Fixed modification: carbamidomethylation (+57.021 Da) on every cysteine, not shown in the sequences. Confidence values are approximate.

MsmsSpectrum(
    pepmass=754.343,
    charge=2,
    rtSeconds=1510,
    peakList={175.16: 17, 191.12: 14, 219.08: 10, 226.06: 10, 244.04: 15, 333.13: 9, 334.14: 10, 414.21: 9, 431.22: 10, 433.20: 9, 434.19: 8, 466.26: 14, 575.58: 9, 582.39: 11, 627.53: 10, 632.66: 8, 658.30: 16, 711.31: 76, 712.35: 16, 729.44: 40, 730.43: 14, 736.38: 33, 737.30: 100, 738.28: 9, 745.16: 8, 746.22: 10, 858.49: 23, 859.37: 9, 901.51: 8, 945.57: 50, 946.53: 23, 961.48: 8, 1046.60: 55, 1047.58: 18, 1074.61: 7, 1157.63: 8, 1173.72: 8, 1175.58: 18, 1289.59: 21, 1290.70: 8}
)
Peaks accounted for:
711.31  y13++
1046.60  y10
945.57  y9
729.44  y7
946.53  y9 isotope
858.49  y8
1289.59  y12
1047.58  y10 isotope
1175.58  y11
175.16  y1
658.30  y6
730.43  y7 isotope
191.12  a2
219.08  b2
431.22  y4
414.21  y4-NH3
333.13  b3
859.37  y8 isotope
1290.70  y12 isotope
1157.63  y11-H2O
Call: SMNETSEANINAAR - 99%
Mods: none; Elemental formula: C58H98N20O25S; Monoisotopic mass: 1506.6733 Da; Share of listed intensity explained: 59%; Bonds covered: 10 of 13

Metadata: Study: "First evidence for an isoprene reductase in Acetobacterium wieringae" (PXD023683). Experimental condition: organism: enrichment culture (Acetobacterium wieringae and Comamonas sp.); material: cells; medium: H2/bicarbonate minimal medium; treatment: isoprene; time: 10 days. Proteins were digested with trypsin. MS2 spectra: HCD, acquired on Orbitrap Fusion Lumos. Fragments were measured at unit resolution, so match them within 0.5 m/z.